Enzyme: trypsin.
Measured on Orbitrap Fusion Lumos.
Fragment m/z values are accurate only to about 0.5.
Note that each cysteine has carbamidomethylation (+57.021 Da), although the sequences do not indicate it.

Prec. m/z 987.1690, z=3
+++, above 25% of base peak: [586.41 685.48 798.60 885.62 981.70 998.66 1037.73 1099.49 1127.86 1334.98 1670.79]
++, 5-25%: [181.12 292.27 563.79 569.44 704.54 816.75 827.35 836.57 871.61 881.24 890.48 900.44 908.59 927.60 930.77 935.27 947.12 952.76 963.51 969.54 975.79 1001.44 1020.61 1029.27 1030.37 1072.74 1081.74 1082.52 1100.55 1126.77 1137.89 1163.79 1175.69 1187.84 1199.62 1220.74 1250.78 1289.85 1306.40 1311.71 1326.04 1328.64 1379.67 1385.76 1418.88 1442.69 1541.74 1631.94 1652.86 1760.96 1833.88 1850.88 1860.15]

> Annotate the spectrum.
586.41 [y6]; 685.48 [y7 +V]; 798.60 [y8 +L]; 885.62 [y9 +S]; 998.66 [y10 +L]; 1126.77 [y11 +K]; 563.79 [y11++]; 1289.85 [y12 +Y]; 1418.88 [y13 +E]; 1631.94 [y16 +GGV]; 816.75 [y16++]; 1760.96 [y17 +E]; 881.24 [y17++]; 1860.15 [y18 +V]; 930.77 [y18++]; 1099.49 [y21++ +HTV]; 1127.86 [y22++ +G]; 1306.40 [y26++]; 1334.98 [y27++ +G]; 292.27 [b2 +YQ]; 900.44 [b9]; 1001.44 [b10 +T]; 1100.55 [b11 +V]; 1199.62 [b12 +V]; 1328.64 [b13 +E]; 1385.76 [b14 +G]; 1442.69 [b15 +G]; 1541.74 [b16 +V]; 1670.79 [b17 +E]; 1833.88 [b18 +Y]; 981.70 [b19++ +K]; 1081.74 [b21++ +LS]; 1187.84 [b23++ +LV]; 569.44 [y6-NH3]; 1082.52 [b11-H2O]; 1311.71 [b13-NH3]; 1652.86 [b17-H2O]; 908.59 [b18-H2O++]; 1029.27 [b20-H2O++]; 1072.74 [b21-H2O++]; 890.48 [y27+++ or b27-H2O+++]

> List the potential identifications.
{"YQGGDNAGHTVVEGGVEYKLSLVPSGAVR": "99%"}

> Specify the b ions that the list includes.
b2, b9, b10, b11, b12, b13, b14, b15, b16, b17, b18, b19, b21 and b23.

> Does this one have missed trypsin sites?
Yes; the enzyme missed 1, after K19.